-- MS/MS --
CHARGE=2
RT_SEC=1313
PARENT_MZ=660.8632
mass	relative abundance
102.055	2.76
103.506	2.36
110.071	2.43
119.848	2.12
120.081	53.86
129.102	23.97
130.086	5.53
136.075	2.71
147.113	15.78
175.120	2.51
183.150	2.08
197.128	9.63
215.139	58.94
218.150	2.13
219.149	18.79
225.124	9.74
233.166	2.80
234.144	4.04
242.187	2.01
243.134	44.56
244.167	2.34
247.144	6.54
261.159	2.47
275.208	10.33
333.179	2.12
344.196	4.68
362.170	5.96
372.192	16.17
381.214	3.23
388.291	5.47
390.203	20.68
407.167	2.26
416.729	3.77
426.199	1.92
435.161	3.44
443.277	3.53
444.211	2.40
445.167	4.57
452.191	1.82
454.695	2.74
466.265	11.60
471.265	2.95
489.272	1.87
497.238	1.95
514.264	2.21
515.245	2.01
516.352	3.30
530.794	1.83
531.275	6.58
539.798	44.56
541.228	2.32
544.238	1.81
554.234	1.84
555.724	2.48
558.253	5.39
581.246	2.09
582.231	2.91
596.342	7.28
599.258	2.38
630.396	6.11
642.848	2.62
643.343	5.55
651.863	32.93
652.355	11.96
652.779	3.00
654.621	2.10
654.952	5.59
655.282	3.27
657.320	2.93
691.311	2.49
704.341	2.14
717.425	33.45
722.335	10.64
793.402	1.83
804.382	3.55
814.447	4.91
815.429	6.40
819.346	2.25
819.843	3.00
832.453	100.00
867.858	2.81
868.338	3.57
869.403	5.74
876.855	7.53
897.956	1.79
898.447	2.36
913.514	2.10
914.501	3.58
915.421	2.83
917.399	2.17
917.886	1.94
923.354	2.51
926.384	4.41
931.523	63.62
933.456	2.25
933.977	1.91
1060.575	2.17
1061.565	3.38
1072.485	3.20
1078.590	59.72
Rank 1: ELFVDSNQLKK
How sure: 0.99
Theoretical neutral mass: 1319.7085 Da
Precursor mass error: +2.5 ppm
Explained intensity: 79%
Cleavages seen: 10 of 10
Protein match: Transcription-repair-coupling factor (mfd, F0RBE1)
Measured neutral mass: 1319.712 Da
Order taken from the database: none
Peak identities: 832.453 is y7 | 931.523 is y8 | 1078.590 is y9 | 215.139 is a2 | 120.081 is Imm-F | 243.134 is b2 | 539.798 is y9²⁺ | 717.425 is y6 | 651.863 is prec-H2O²⁺ | 129.102 is y1-H2O | 390.203 is b3 | 219.149 is internal FV-CO | 372.192 is b3-H2O | 147.113 is y1 | 652.355 is prec-NH3²⁺ | 466.265 is y8²⁺ | 275.208 is y2 | 225.124 is b2-H2O | 596.342 is y10²⁺ | 247.144 is internal FV | 815.429 is y7-NH3 | 630.396 is y5 | 362.170 is internal FVD | 130.086 is y1-NH3 | 388.291 is y3 | 814.447 is y7-H2O | 445.167 is internal DSNQ | 416.729 is y7²⁺ | 914.501 is y8-NH3 | 1061.565 is y9-NH3 | 516.352 is y4 | 471.265 is b4-H2O | 915.421 is b8-H2O | 233.166 is internal LF-CO | 102.055 is a1 | 261.159 is internal LF | 1060.575 is y9-H2O | 913.514 is y8-H2O | 242.187 is internal LK | 489.272 is b4 | 530.794 is y9-H2O²⁺

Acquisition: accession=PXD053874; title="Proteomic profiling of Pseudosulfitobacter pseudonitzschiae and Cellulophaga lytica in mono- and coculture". The study covers Cellulophaga lytica and Pseudosulfitobacter pseudonitzschiae. Experimental condition: material: cells from agar colonies; medium: RMAR agar (1.2% agar). The enzyme used for digestion was trypsin. Fragment spectra were generated by HCD and measured on Orbitrap Exploris 480.